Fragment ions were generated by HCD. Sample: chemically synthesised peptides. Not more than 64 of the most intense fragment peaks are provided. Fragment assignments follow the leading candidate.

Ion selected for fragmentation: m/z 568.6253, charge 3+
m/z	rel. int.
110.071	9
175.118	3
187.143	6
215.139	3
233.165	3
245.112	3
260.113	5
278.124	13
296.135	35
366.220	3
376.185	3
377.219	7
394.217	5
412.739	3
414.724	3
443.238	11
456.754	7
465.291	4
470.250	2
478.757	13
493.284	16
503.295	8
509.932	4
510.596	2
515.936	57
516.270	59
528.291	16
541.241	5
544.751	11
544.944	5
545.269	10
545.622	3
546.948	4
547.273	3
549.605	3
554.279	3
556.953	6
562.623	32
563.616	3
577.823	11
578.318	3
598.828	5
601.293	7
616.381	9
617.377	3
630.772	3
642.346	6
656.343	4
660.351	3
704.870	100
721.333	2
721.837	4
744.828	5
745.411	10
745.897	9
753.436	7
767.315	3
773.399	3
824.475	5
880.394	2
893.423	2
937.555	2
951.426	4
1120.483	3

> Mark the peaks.
175.118 y1 +R, 503.295 y4 +NTL, 616.381 y5 +L, 753.436 y6 +H, 377.219 y6²⁺, 824.475 y7 +A, 412.739 y7²⁺, 937.555 y8 +L, 598.828 y10²⁺ +C[Carbamidomethyl]V, 656.343 y11²⁺ +D, 704.870 y12²⁺ +P, 470.250 y12³⁺, 773.399 y13²⁺ +H, 515.936 y13³⁺, 544.944 y14³⁺ +S, 296.135 b3 +ASH, 767.315 b7, 880.394 b8 +L, 951.426 b9 +A, 544.751 b10²⁺ +H, 601.293 b11²⁺ +L, 278.124 b3-H2O, 562.623 prec-H2O³⁺, 187.143 int TL-CO, 215.139 int TL, 110.071 H immonium, 516.270 y13³⁺ 13C

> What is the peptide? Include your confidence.
ASHPDC[Carbamidomethyl]VLAHLNTLR
Probability correct: 0.99